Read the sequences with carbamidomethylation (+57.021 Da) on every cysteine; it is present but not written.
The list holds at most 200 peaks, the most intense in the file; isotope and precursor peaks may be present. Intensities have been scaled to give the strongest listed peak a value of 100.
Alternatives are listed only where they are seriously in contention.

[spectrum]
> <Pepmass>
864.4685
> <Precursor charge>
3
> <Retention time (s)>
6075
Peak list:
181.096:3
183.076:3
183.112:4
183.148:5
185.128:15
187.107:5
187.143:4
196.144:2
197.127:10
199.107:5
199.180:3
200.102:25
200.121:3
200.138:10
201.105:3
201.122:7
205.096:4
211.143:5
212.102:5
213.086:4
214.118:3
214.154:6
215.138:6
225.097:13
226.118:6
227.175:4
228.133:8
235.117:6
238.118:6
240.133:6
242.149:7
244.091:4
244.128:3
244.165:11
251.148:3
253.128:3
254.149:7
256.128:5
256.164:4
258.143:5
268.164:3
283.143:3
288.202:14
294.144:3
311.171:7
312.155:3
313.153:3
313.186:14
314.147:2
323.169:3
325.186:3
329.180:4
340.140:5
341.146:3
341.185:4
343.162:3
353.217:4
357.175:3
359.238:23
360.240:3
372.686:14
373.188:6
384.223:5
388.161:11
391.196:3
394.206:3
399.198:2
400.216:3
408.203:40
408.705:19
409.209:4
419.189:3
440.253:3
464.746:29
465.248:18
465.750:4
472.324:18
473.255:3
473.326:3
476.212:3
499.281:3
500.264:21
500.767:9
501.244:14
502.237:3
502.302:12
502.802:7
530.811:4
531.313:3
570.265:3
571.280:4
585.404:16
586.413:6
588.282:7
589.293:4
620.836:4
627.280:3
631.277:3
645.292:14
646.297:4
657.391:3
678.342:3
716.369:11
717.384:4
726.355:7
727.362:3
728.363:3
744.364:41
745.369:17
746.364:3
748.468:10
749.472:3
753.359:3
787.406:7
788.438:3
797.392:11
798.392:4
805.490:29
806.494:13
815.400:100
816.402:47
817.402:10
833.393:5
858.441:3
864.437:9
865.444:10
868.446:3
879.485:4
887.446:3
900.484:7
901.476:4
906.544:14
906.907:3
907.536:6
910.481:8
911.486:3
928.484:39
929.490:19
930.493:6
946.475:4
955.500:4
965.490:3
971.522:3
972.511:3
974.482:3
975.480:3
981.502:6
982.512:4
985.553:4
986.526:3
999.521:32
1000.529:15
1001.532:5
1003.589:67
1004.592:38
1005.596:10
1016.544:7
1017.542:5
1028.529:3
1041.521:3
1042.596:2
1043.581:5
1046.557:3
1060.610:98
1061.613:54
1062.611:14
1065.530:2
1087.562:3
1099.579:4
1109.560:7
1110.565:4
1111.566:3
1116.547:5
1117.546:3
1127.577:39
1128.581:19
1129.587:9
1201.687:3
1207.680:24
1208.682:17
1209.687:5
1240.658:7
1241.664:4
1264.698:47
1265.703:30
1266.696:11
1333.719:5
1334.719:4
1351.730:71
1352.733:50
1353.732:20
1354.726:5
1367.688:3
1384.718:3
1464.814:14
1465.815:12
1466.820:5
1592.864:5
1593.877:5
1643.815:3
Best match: HSYISGVALAQISGFGPTGYLLALR
Estimated confidence: 99%
Modified residues: none; Chemical formula: C120H187N31O33; Bonds covered: 21 of 24; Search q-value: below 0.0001; Organism: Nitrospira moscoviensis; Order not fixed by the main ion series: H1-S2, S5-G6, L24-R25
Annotated peaks:
  815.400 b(8)
  1060.610 y(10)
  1351.730 y(13)
  1003.589 y(9)
  1061.613 y(10) M+1
  1352.733 y(13) M+1
  816.402 b(8) M+1
  1264.698 y(12)
  744.364 b(7)
  408.203 b(8) 2+
  928.484 b(9)
  1127.577 b(11)
  1004.592 y(9) M+1
  999.521 b(10)
  1265.703 y(12) M+1
  464.746 b(9) 2+
  805.490 y(7)
  200.102 internal AQ
  1207.680 y(11)
  359.238 y(3)
  500.264 b(10) 2+
  1353.732 y(13) M+2
  929.490 b(9) M+1
  408.705 b(8) 2+ M+1
  1128.581 b(11) M+1
  465.248 b(9) 2+ M+1
  472.324 y(4)
  745.369 b(7) M+1
  1208.682 y(11) M+1
  585.404 y(5)
  1000.529 b(10) M+1
  185.128 internal AL
  288.202 y(2)
  1062.611 y(10) M+2
  906.544 y(8)
  645.292 b(6)
  501.244 b(4)
  372.686 b(7) 2+
  1464.814 y(14)
  313.186 internal LAQ
  225.097 b(2)
  806.494 y(7) M+1
  502.302 y(9) 2+
  1465.815 y(14) M+1
  716.369 a(7)
  797.392 b(8)-H2O
  1266.696 y(12) M+2
  388.161 b(3)
  817.402 b(8) M+2
  748.468 y(6)
  1005.596 y(9) M+2
  1129.587 b(11) M+2
  500.767 b(10) 2+ M+1
  228.133 internal GVA
  910.481 b(9)-H2O
  242.149 internal QI
  311.171 internal QIS-H2O
  502.802 y(9) 2+ M+1
  787.406 a(8)
  900.484 a(9)
  1240.658 b(12)
  201.122 internal IS
  1109.560 b(11)-H2O
  726.355 b(7)-H2O
  373.188 b(7) 2+ M+1
  240.133 internal ISG-H2O
  226.118 internal SGV-H2O
  238.118 internal GPT-H2O
  981.502 b(10)-H2O
  214.154 internal QI-CO
  930.493 b(9) M+2
  199.107 internal PT
  1001.532 b(10) M+2
  256.128 internal GPT
  1209.687 y(11) M+2
  1593.877 y(15) M+1
  1043.581 y(10)-NH3
  1354.726 y(13) M+3
  384.223 internal ALAQ
  1333.719 y(13)-H2O
  258.143 internal ISG
  1466.820 y(14) M+2
  1592.864 y(15)
  183.112 internal IS-H2O
  1334.719 y(13)-H2O M+1
  620.836 b(12) 2+
  1110.565 b(11)-H2O M+1
  329.180 internal QIS
  465.750 b(9) 2+ M+2
  256.164 internal ALA
  530.811 y(10) 2+
  205.096 internal GF
  982.512 b(10)-H2O M+1
  798.392 b(8)-H2O M+1
  409.209 b(8) 2+ M+2
  1241.664 b(12) M+1
  1099.579 a(11)
  227.175 internal LL
  646.297 b(6) M+1
  1367.688 b(14)-NH3
  570.265 b(5)-H2O
  1384.718 b(14)
  531.313 y(10) 2+ M+1
  473.326 y(4) M+1
  201.105 internal AQ M+1
  360.240 y(3) M+1
  244.128 internal SGV
  400.216 internal AQIS
  971.522 a(10)
  627.280 b(6)-H2O
  199.180 internal LL-CO
  727.362 b(7)-H2O M+1
  749.472 y(6) M+1
  181.096 internal PT-H2O
  419.189 internal PTGY
  1111.566 b(11)-H2O M+2
  911.486 b(9)-H2O M+1
  399.198 b(8)-H2O 2+
  1042.596 y(10)-H2O
  314.147 b(6)-H2O 2+

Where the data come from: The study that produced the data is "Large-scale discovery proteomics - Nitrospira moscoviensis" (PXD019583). Sample source (organism): Nitrospira moscoviensis. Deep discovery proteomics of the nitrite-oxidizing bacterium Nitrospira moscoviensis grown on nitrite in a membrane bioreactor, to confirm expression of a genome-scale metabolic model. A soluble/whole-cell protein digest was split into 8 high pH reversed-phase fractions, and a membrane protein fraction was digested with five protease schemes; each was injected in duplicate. Sample details: run type: fraction series; strain: M-1; genome: NZ_CP011801.1; material: cells; medium: NOB mineral salts medium with nitrite; setting: membrane bioreactor, steady state; extract: soluble protein fraction, high pH reversed-phase fractionated; fraction: high pH fraction 8. The protease used was trypsin. Spectra were acquired on Q Exactive.